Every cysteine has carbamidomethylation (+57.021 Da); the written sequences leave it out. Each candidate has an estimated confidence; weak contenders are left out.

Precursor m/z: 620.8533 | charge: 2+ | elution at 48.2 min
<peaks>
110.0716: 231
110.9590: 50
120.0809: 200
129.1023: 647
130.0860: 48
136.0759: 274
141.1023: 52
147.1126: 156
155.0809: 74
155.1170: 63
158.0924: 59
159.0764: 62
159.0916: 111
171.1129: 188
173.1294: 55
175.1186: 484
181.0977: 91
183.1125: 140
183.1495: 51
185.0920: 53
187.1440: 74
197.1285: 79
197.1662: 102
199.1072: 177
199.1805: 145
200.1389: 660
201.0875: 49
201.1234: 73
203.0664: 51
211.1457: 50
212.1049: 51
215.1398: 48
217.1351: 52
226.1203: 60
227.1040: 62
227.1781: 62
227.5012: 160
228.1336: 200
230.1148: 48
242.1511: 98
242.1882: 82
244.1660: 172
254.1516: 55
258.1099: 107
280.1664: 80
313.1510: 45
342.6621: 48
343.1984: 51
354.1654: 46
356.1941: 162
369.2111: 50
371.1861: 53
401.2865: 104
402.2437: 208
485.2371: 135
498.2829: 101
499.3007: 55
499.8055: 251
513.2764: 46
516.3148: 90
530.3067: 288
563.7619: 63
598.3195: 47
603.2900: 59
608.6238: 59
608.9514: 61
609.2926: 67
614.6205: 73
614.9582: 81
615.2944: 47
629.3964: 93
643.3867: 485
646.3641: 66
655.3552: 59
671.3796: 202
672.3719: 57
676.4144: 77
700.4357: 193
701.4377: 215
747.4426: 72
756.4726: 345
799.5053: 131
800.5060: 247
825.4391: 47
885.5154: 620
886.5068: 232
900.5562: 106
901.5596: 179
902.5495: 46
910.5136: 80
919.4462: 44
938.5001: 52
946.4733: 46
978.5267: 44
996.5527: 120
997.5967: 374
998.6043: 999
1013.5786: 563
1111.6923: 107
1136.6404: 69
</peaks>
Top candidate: NLQEILQGAVR (0.99)
PTMs: none | Molecular formula: C53H93N17O17 | Theoretical neutral mass: 1239.6935 Da | Precursor error: -1.2 ppm | Intensity explained: 32% | Bond coverage: 7 of 10 | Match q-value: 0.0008 | Species: Bos taurus | Observed mass: 1239.692 Da | Order taken from the database: N1-L2, G8-V10
Peak labels: 200.1389 [a2], 885.5154 [y8], 1013.5786 [y9], 643.3867 [y6], 175.1186 [y1], 756.4726 [y7], 530.3067 [y5], 402.2437 [y4], 228.1336 [b2], 356.1941 [b3], 485.2371 [b4], 996.5527 [y9-NH3], 498.2829 [y9-H2O²⁺], 158.0924 [y1-NH3], 598.3195 [b5], 513.2764 [y5-NH3]
Further peaks fit a co-eluting peptide: KLPTVALDLLR, 2+, precursor 619.89. Ions: 242.1882 [b2], 401.2865 [y3], 516.3148 [y4], 629.3964 [y5], 700.4357 [y6], 799.5053 [y7], 900.5562 [y8]

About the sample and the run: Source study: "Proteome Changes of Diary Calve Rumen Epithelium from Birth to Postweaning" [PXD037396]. Sample species: Bos taurus. Sample conditions: strain: Holstein; material: rumen epithelium. Protease used: trypsin. Mass spectrometer: Q Exactive HF. Fragmentation method: HCD.